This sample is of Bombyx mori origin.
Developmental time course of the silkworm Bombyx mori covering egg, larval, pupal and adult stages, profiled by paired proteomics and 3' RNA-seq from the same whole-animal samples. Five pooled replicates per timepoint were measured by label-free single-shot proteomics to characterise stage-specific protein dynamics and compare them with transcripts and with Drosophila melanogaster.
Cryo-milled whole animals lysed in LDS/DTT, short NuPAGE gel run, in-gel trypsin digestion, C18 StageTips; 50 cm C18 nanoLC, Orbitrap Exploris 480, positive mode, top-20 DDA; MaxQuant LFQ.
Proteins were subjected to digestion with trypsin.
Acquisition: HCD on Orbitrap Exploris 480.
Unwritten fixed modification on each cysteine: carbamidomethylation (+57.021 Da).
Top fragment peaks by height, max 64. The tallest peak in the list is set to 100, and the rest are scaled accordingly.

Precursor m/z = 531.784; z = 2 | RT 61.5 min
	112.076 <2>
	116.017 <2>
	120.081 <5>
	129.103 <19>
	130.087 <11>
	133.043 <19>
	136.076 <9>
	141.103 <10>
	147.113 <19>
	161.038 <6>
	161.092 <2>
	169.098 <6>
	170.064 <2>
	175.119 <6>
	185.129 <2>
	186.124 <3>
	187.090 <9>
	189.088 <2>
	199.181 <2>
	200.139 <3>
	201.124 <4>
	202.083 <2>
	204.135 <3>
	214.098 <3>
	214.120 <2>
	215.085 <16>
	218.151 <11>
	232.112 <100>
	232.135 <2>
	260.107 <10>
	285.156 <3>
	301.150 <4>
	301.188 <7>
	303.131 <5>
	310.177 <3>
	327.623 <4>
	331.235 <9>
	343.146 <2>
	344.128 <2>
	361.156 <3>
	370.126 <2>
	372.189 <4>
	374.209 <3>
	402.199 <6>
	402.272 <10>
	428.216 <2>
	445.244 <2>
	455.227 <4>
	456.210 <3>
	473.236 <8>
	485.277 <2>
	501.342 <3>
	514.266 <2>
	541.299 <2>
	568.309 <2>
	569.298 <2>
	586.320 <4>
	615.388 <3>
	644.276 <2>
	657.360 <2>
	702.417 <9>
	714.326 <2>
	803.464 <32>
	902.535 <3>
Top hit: CVTSNVALAK
Probability correct: 0.99
Modifications: only the fixed ones
Explained intensity: 69%
From protein: Transferrin (692564, O97158)
Position in protein: 374-383
Observed mass: 1061.553 Da
Fragment assignments: a2 = 232.112, y8 = 803.464, y1-H2O = 129.103, y1 = 147.113, a1 = 133.043, y2 = 218.151, y1-NH3 = 130.087, y4 = 402.272, b2 = 260.107, y3 = 331.235, y7 = 702.417, int. VTSN = 402.199, int. TSN = 303.131, y2-NH3 = 201.124, int. SNVA = 372.189, int. SNV = 301.150, y6 = 615.388, b3 = 361.156, y5 = 501.342, y9 = 902.535, int. NVA = 285.156, int. NV-CO = 186.124, y2-H2O = 200.139, int. SN = 202.083, int. AL = 185.129, b6-NH3 = 644.276, int. NV = 214.120, int. TS-CO = 161.092, b7-H2O = 714.326, int. TS = 189.088, b3-H2O = 343.146